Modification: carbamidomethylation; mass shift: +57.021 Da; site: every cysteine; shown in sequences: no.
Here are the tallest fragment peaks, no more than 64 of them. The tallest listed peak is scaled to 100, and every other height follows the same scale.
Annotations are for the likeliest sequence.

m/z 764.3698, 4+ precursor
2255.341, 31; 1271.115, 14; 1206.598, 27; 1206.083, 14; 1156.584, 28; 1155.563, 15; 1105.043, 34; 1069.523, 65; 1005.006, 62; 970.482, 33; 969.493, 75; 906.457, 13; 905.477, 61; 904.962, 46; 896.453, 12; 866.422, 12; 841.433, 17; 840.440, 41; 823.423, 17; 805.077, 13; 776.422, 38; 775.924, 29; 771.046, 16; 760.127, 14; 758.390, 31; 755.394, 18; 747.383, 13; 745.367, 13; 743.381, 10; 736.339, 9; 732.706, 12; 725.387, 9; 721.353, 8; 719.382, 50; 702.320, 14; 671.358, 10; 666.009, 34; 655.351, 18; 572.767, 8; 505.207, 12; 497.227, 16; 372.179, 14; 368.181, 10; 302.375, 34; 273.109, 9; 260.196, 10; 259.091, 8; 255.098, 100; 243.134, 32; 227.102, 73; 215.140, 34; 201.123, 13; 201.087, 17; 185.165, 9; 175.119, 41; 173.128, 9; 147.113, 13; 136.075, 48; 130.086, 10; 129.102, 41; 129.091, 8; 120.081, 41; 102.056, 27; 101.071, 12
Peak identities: 175.119 y(1)+ | 655.351 y(11)++ | 719.382 y(12)++ | 775.924 y(13)++ | 840.440 y(14)++ | 904.962 y(15)++ | 969.493 y(16)++ | 1005.006 y(17)++ | 1069.523 y(18)++ | 1105.043 y(19)++ | 1155.563 y(20)++ | 1206.083 y(21)++ | 273.109 b(2)+ | 896.453 y(15)-NH3++ | 255.098 b(2)-H2O+ | 368.181 b(3)-H2O+ | 497.227 b(4)-H2O+ | 101.071 immonium Q | 102.056 immonium E | 776.422 y(13)++ isotope
Peptide: (+42.01)-TELEETTAEAEEEIQALTAHRDEIQR, secure
Modifications: acetylation on the N-terminus
Formula: C126H204N36O52
Cleavages seen: 13 of 25
Observed mass: 3053.450 Da
Residues whose order the peaks leave open: T1-E2, L3-E5, A16-Q25

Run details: The material is from Homo sapiens. Experimental condition: material: cultured breast cancer cells; fraction: 01. Proteins were proteolysed with trypsin. Fragmented using HCD.